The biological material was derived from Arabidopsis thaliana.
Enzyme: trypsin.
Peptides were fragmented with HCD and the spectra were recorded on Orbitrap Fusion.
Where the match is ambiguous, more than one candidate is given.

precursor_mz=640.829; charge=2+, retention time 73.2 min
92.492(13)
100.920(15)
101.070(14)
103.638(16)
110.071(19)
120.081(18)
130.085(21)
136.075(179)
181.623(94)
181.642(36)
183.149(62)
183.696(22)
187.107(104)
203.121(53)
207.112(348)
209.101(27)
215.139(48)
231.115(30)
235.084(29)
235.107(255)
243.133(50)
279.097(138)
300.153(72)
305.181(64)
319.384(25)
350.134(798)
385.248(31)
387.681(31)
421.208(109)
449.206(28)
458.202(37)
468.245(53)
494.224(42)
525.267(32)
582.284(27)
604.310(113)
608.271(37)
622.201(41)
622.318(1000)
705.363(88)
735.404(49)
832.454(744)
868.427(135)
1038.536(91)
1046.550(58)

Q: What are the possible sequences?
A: AYDVPIPGYGTK
Confidence: almost certain
Alternative assignments: none found

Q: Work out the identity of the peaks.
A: y1-NH3+ = 130.085; immonium Y = 136.075; a2+ = 207.112; b2+ = 235.107; internal YD = 279.097; y3+ = 305.181; b3+ = 350.134; a4+ = 421.208; b4+ = 449.206; y4+ = 468.245; y5+ = 525.267; y6-H2O+ = 604.310; y6+ = 622.318; y7+ = 735.404; y8+ = 832.454; y10+ = 1046.550

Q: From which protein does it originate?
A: Alpha-glucan phosphorylase 2, cytosolic (PHS2, Q9SD76), residues 229 to 240; it is shared, with other genes numbering 2.

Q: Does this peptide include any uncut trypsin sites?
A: The peptide contains none.

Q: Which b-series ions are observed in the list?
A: b2, b3 and b4.